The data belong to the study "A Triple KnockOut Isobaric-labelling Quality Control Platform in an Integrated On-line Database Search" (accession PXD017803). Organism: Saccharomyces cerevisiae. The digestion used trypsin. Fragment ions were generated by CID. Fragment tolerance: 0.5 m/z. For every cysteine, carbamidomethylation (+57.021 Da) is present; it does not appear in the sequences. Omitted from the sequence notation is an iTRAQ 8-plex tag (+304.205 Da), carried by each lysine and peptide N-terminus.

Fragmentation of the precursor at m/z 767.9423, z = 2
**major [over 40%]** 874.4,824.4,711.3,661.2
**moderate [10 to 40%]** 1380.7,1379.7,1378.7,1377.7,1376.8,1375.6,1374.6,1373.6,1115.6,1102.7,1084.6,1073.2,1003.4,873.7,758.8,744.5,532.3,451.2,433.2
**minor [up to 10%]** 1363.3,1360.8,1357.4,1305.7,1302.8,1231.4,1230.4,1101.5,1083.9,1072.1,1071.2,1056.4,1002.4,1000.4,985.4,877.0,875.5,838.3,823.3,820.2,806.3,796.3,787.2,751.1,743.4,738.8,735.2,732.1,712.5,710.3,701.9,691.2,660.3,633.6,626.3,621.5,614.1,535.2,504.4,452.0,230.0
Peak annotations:
433.2 → b1
451.2 → y1
452.0 → y1 M+1
504.4 → a2
532.3 → b2
614.1 → y2
661.2 → b3
711.3 → y3
712.5 → y3 M+1
758.8 → precursor-H2O++
806.3 → b4-H2O
824.4 → b4
874.4 → y4
875.5 → y4 M+1
985.4 → y5-H2O
1003.4 → y5
1056.4 → a6
1084.6 → b6
1102.7 → y6
Candidates, best first:
1. QVEYPYK, probability 99%
PTMs: only the fixed ones; Theoretical neutral mass: 1533.8653 Da; Mass error: +3.1 ppm; From protein: Mitochondrial genome maintenance protein MGM101 (MGM101, P32787); Position in protein: 263-269; Neutral mass: 1533.870 Da